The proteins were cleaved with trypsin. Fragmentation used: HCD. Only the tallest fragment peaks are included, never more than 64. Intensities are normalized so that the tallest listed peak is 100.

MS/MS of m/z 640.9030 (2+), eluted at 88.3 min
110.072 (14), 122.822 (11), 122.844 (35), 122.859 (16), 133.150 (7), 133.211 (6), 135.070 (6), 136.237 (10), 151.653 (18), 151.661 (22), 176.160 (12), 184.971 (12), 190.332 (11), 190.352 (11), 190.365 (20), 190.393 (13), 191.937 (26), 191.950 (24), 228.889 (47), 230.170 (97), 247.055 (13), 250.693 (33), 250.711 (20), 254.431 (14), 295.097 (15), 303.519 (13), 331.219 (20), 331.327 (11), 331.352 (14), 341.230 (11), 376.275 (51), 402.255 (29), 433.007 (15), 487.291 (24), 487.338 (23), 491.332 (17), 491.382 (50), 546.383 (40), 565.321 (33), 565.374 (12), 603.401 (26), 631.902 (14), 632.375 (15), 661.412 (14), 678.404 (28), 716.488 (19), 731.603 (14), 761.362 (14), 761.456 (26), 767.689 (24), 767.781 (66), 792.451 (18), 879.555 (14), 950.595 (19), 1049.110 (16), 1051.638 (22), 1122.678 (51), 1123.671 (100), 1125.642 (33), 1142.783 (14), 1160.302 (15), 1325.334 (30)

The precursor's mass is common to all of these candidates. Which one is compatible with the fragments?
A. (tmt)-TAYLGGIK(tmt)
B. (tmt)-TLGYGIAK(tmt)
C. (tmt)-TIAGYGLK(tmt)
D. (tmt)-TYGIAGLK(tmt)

Candidate A. b and y ions matched: 11 for A, 3 for B, 5 for C and 5 for D.

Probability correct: 0.99
Explained peaks: 230.170 (whole tag); 331.219 (b1+); 376.275 (y1+); 402.255 (b2+); 546.383 (y3+); 565.321 (b3+); 603.401 (y4+); 631.902 (p-H2O++); 678.404 (b4+); 716.488 (y5+); 792.451 (b6+); 879.555 (y6+); 950.595 (y7+)